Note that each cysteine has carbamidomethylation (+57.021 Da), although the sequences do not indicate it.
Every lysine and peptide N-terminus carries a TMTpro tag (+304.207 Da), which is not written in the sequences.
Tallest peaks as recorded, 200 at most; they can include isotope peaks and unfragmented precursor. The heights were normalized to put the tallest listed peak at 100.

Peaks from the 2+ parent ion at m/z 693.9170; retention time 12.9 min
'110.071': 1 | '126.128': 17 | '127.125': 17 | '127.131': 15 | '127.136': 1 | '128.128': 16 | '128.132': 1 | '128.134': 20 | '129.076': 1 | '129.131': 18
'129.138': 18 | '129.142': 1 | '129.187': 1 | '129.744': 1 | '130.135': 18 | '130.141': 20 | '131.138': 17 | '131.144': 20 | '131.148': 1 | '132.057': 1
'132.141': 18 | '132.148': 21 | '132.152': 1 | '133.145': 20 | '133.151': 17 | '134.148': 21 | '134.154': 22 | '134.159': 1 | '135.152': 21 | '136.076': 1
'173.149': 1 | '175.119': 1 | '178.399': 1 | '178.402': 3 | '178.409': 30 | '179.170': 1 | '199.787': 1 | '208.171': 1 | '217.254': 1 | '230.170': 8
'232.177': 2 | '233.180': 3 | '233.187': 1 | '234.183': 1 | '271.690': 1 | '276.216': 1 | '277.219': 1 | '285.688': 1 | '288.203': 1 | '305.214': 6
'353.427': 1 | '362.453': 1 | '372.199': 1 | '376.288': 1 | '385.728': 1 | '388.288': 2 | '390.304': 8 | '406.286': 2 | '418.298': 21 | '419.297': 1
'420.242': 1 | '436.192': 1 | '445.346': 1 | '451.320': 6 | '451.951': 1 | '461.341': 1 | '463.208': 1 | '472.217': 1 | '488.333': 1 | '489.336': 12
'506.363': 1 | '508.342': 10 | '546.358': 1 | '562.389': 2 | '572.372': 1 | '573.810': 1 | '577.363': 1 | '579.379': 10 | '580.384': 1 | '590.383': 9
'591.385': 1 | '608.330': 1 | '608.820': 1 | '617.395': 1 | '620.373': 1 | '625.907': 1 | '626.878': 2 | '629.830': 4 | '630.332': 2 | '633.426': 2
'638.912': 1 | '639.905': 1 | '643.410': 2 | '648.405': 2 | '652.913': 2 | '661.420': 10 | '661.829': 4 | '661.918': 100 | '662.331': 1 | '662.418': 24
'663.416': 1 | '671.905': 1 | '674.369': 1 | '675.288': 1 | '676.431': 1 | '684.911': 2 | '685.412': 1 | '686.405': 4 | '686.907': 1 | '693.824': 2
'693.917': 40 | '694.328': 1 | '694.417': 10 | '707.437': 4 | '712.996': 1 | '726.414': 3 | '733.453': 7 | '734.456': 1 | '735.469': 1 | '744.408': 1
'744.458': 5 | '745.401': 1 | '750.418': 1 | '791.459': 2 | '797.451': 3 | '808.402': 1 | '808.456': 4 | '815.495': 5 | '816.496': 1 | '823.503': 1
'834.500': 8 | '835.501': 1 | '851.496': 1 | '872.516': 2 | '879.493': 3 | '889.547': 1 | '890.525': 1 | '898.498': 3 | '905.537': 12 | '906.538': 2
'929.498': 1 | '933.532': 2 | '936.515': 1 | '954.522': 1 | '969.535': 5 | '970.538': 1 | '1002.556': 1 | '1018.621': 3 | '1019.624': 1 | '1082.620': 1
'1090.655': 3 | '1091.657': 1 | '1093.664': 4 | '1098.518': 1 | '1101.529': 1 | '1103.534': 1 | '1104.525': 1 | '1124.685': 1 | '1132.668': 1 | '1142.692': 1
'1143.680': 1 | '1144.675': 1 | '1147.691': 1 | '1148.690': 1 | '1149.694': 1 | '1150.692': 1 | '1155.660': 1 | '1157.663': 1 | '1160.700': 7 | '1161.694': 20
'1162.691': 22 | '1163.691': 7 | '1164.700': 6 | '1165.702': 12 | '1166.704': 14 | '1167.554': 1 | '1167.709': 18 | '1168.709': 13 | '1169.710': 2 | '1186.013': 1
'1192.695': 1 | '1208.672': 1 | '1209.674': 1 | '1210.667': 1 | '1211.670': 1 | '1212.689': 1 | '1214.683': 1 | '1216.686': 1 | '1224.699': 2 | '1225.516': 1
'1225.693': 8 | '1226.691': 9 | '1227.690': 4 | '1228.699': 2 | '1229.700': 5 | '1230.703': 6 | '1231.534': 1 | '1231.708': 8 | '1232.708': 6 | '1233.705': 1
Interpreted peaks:
  126.128 tag reporter
  127.125 tag reporter
  127.131 tag reporter
  127.136 tag reporter
  128.128 tag reporter
  128.132 tag reporter
  128.134 tag reporter
  129.131 tag reporter
  129.138 tag reporter
  129.142 tag reporter
  130.135 tag reporter
  130.141 tag reporter
  131.138 tag reporter
  131.144 tag reporter
  131.148 tag reporter
  132.141 tag reporter
  132.148 tag reporter
  132.152 tag reporter
  133.145 tag reporter
  133.151 tag reporter
  134.148 tag reporter
  134.154 tag reporter
  134.159 tag reporter
  135.152 tag reporter
  305.214 whole tag
  390.304 a_1
  418.298 b_1
  451.320 y_1
  461.341 a_2
  489.336 b_2
  508.342 y_2
  562.389 a_3
  572.372 b_3-H2O
  579.379 y_3
  580.384 y_3+i
  590.383 b_3
  591.385 b_3+i
  633.426 a_4
  643.410 b_4-H2O
  661.420 b_4
  661.918 precursor-CH4SO^2
  662.418 y_4-CH4SO
  663.416 y_4-CH4SO+i
  684.911 precursor-H2O^2
  685.412 precursor-H2O^2+i
  693.917 precursor^2
  694.417 precursor^2+i
  726.414 y_4
  733.453 y_5-CH4SO
  734.456 y_5-CH4SO+i
  744.458 b_5-CH4SO
  797.451 y_5
  808.456 b_5
  815.495 b_6-CH4SO
  816.496 b_6-CH4SO+i
  834.500 y_6-CH4SO
  835.501 y_6-CH4SO+i
  851.496 a_6
  872.516 b_7-CH4SO
  879.493 b_6
  898.498 y_6
  905.537 y_7-CH4SO
  906.538 y_7-CH4SO+i
  936.515 b_7
  969.535 y_7
  970.538 y_7+i
Likeliest peptide: LATAM[Oxidation]AGK
Conf.: 0.99
Modifications: oxidation on M5; Chemical formula: C48[13C]14H109N11[15N]4O17S; Calculated monoisotopic mass: 1385.8198 Da; Protein: Protein SDA1 homolog (SDAD1, Q9NVU7); Residues: 614-621; Species: Homo sapiens; Stretches of unproven order: none

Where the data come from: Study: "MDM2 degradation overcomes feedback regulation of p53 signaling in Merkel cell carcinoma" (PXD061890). The biological material was derived from Homo sapiens. The protein sample was treated with trypsin for digestion. The instrument was Orbitrap Fusion Lumos, and the fragmentation method was HCD.